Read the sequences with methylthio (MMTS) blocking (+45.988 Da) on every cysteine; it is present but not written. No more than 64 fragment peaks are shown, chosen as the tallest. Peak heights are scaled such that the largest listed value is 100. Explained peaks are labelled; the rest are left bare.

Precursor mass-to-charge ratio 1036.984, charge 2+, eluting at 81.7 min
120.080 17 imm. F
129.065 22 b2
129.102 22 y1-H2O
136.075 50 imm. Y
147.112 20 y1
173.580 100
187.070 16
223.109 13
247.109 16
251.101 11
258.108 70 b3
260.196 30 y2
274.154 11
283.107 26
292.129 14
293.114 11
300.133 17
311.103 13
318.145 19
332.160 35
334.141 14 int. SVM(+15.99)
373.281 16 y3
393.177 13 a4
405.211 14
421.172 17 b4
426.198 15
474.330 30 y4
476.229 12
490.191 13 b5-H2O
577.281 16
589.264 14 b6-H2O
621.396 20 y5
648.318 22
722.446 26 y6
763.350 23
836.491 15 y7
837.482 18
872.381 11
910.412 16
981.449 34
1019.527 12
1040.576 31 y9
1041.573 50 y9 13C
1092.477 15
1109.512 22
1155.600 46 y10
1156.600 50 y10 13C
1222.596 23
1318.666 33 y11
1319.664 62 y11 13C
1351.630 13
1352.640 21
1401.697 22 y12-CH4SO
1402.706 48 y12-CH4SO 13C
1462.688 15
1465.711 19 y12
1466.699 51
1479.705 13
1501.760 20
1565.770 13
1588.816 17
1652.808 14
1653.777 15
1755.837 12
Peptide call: AGEYSVM(+15.99)YDGFNTFTILK picked at isotope +1 (confidence 65%); or AGEYSVM(+15.99)YDGFN(+0.98)TFTILK (confidence 20%)
From protein: Major urinary protein 4 (Mup4, P11590); Residues: 93-110; Taxon: Mus musculus; Precursor neutral mass: 2071.953 Da (M+1 peak)

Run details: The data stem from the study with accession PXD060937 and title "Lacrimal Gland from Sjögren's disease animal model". Sample: Mus musculus. Sample conditions: material: lacrimal gland; strain: BALB/c; health: healthy control; time: 38 weeks of age; extract: urea lysate, S-Trap tryptic digest. Digestion of the proteins employed trypsin. Data were collected with HCD fragmentation on Orbitrap Fusion ETD.